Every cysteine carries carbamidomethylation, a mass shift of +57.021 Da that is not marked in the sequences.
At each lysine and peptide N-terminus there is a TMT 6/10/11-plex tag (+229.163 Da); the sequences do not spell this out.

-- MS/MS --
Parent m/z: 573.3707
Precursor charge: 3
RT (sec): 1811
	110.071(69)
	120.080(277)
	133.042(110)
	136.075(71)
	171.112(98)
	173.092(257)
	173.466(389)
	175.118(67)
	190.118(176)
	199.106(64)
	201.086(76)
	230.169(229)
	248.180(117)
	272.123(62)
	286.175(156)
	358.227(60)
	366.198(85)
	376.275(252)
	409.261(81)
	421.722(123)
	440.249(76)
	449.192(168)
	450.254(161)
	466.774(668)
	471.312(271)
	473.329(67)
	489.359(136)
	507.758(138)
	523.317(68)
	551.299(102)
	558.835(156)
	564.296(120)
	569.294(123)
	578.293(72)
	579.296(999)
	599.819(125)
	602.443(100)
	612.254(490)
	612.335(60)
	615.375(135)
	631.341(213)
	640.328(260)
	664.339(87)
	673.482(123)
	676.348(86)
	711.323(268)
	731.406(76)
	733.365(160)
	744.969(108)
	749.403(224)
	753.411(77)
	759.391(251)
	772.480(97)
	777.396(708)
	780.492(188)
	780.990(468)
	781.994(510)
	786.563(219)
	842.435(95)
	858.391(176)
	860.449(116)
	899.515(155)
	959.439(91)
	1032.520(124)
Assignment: TKEDIALLK (prob. 99%)
Modified residues: only the fixed ones | Chemical formula: C70[13C]12H143N14[15N]3O21 | Calculated monoisotopic mass: 1717.0958 Da | Backbone bonds with an ion: 6 of 8 | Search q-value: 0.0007 | Taxon: Chaetomium thermophilum | Order not shown by the fragments: T1-E3
Matched peaks: tag ion at 230.169 | y1 at 376.275 | b3²⁺ at 409.261 | b4²⁺ at 466.774 | y2 at 489.359 | b5²⁺ at 523.317 | b6²⁺ at 558.835 | y3 at 602.443 | b7²⁺ at 615.375 | y4 at 673.482 | y5 at 786.563

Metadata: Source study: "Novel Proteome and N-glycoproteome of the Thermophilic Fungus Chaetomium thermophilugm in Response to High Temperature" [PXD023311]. Sample species: Thermochaetoides thermophila. The sample: strain: CGMCC 3.17990; material: mycelium; medium: CCM medium; time: 3 days growth; temperature: 30, 50 and 55 °C mixed in one TMT set; fraction: 10. The sample was digested using trypsin. Instrument = Q Exactive Plus; fragmentation = HCD.